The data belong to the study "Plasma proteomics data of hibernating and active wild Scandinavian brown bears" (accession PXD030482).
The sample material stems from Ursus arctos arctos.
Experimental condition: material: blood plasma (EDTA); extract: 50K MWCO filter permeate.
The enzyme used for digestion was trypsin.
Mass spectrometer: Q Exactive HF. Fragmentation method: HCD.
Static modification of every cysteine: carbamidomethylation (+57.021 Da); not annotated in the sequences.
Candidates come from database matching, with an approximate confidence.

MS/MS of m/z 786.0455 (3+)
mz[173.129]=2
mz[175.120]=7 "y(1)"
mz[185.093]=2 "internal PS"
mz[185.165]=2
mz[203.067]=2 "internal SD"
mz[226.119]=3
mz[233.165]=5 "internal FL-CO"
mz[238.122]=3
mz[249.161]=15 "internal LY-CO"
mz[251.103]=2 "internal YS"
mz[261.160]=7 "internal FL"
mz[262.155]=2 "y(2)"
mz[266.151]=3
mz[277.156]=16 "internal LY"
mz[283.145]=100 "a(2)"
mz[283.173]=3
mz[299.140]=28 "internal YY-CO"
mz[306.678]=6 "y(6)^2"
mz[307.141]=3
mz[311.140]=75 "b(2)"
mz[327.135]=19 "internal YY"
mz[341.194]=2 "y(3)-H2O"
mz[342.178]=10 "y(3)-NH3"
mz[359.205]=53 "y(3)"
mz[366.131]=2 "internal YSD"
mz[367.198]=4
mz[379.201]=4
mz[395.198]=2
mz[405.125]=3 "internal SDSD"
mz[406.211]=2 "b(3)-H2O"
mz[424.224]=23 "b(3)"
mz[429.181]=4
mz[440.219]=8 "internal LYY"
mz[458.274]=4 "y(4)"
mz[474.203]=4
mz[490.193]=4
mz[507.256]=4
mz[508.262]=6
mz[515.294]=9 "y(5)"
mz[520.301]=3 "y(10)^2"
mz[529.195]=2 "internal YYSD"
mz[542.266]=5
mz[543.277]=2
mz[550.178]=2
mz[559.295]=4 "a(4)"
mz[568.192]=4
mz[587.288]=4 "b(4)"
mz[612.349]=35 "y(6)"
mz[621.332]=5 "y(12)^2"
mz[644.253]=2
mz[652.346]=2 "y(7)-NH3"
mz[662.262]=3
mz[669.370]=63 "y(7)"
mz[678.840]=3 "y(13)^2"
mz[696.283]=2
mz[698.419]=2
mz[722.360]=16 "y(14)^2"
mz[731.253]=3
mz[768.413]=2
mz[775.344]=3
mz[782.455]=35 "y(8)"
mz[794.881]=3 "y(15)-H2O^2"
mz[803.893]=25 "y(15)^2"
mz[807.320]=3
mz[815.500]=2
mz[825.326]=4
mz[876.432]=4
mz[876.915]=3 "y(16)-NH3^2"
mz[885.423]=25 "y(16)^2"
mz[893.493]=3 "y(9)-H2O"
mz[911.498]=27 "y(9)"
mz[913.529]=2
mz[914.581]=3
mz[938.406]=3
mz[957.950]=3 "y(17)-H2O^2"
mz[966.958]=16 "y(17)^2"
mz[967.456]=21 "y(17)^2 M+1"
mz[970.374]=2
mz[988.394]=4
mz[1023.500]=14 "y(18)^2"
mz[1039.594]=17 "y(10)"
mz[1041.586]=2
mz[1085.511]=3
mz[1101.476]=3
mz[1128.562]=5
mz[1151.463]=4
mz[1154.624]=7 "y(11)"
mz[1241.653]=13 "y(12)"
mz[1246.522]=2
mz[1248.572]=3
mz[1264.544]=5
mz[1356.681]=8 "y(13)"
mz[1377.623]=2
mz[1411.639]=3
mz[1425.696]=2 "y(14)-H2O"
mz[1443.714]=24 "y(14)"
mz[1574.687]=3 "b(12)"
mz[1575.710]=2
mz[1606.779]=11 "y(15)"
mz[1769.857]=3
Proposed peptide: YFLYYYSDSDKELGPGVPSR
Match confidence: 0.99
Other possibilities: none
PTMs: none; Chemical formula: C110H154N24O34; Error: +3.7 ppm; Share of listed intensity explained: 85%; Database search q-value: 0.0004; Neutral mass: 2355.115 Da